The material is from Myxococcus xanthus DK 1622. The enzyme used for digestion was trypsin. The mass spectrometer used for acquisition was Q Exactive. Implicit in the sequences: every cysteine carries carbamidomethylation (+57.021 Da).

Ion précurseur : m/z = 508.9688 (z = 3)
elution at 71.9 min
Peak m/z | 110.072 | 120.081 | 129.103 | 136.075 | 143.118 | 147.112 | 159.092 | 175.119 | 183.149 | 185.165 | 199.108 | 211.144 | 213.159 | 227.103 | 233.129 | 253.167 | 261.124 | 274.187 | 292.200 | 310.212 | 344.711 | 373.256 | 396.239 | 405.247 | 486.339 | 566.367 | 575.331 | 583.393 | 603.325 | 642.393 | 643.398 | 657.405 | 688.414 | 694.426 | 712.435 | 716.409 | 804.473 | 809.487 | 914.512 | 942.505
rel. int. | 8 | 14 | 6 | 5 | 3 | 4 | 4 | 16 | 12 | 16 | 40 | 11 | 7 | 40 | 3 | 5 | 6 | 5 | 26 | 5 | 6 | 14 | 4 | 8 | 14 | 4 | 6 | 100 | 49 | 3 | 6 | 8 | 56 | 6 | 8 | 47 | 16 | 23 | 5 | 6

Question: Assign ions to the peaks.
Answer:
175.119	y1 +R
274.187	y2 +V
373.256	y3 +V
486.339	y4 +L
583.393	y5 +P
292.200	y5^2+
712.435	y6 +E
809.487	y7 +P
405.247	y7^2+
603.325	b5
716.409	b6 +I
942.505	b8 +PE
566.367	y5-NH3
694.426	y6-H2O
396.239	y7-H2O^2+
253.167	b2-NH3
575.331	a5
688.414	a6
914.512	a8
183.149	int IP-CO
185.165	int LV-CO
199.108	int PE-CO
211.144	int IP
213.159	int LV
227.103	int PE
310.212	int PLV
120.081	imm(F)

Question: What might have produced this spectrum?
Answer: LREFGIPEPLVVR [confident, 99%]

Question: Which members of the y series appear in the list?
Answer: y1, y2, y3, y4, y5, y6 and y7.

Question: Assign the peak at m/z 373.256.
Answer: What appears at m/z 373.256 is y3, namely the last 3 residues (VVR), charge 1+.

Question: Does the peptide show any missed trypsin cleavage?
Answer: No cut occurred after R2, so the count is 1.

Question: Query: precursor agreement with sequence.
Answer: With a calculated m/z of 508.9681, the error comes to +1.4 ppm.